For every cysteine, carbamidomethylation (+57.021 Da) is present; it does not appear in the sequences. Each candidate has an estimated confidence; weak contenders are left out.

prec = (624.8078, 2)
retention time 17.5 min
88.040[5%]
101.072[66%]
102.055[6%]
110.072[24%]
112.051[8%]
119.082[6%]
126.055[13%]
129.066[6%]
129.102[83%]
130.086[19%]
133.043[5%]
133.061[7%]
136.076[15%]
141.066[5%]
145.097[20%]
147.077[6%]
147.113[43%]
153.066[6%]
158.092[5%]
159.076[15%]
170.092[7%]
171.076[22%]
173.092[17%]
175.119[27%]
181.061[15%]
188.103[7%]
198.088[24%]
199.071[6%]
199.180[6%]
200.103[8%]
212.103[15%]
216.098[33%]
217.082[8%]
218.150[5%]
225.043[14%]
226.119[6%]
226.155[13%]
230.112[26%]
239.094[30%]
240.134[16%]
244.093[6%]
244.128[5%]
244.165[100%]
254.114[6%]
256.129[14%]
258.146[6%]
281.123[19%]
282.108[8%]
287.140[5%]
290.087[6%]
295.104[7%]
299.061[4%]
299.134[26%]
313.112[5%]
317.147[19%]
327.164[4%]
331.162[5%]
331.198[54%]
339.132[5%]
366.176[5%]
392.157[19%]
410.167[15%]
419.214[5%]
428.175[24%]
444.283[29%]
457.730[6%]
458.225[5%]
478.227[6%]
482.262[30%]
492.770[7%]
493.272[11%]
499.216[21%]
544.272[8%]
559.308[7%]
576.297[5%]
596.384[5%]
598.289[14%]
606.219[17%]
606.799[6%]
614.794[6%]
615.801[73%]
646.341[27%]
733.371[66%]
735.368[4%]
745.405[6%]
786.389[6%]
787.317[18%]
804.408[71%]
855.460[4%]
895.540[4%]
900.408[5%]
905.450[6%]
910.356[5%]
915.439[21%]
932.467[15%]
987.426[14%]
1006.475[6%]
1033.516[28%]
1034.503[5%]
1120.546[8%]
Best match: QSTQASSDISPK
Certainty: very high, 99%
Formula: C50H85N15O22; Theoretical neutral mass: 1247.5994 Da; Backbone bonds with an ion: 11 of 11; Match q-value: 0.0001; Protein match: Uncharacterized protein (GL50803_0016312, A8BZ88); Position in protein: 16-27; Neutral mass: 1247.601 Da; Order taken from the database: none
Peak identities:
ion	m/z
y2	244.17
y1-H2O	129.10
p-H2O++	615.80
y8	804.41
a1	101.07
y7	733.37
y3	331.20
y1	147.11
b2	216.10
y4	444.28
y10	1033.52
y6	646.34
b3-H2O	299.13
internal TQ	230.11
b4-NH3	428.18
b2-H2O	198.09
b5-NH3	499.22
y9-NH3	915.44
y1-NH3	130.09
b3	317.15
b8-H2O	787.32
internal TQ-H2O	212.10
y9	932.47
internal AS	159.08
b10-H2O	987.43
y2-H2O	226.16
internal QA	200.10
y11	1120.55
a2	188.10
y5	559.31
y9-H2O++	457.73
b2-NH3	199.07
y8-H2O	786.39
b9-H2O	900.41
internal AS-H2O	141.07
Imm-D	88.04
y9-NH3++	458.23

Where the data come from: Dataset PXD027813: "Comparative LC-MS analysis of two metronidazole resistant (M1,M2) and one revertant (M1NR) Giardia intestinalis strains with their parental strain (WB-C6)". The material is from Giardia lamblia ATCC 50803. Recorded for this sample: material: trophozoite cells; medium: TYI-S-33; strain: WB-C6; genotype: parental, metronidazole sensitive. Proteins were digested with trypsin. The measurements used Q Exactive Plus as the mass spectrometer and HCD for fragmentation.